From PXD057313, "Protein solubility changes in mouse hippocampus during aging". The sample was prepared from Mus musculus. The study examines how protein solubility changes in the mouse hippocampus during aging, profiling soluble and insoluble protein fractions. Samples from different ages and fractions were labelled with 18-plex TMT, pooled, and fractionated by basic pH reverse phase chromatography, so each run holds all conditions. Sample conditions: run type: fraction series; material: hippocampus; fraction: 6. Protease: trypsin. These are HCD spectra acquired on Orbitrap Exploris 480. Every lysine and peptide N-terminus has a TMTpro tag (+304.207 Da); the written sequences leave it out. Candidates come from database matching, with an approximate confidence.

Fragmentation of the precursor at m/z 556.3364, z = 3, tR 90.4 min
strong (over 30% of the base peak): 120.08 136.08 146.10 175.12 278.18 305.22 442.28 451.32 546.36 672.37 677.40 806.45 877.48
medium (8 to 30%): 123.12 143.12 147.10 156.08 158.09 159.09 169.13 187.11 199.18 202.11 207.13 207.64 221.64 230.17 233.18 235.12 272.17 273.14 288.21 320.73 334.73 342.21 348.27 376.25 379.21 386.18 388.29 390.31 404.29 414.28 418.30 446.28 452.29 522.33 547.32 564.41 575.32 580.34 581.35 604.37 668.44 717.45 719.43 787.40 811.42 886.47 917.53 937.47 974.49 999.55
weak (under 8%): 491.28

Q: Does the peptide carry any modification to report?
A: No modifications to list.

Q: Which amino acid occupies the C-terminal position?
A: Arginine (R)

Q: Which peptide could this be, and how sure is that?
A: HLLLVDPEGTIR - 0.99

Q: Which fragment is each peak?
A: y1-NH3 (158.09), y1 (175.12), b1²⁺ (221.64), b2²⁺ (278.18), y2 (288.21), whole tag (305.22), b3²⁺ (334.73), a1 (414.28), b1 (442.28), y4 (446.28), y5 (575.32), b3 (668.44), y6 (672.37), y7 (787.40), y8 (886.47), y9 (999.55)

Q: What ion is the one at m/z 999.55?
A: m/z 999.55 is labelled y9, which refers to the last 9 residues (LVDPEGTIR), charge 1+.

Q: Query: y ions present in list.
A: y1, y2, y4, y5, y6, y7, y8 and y9.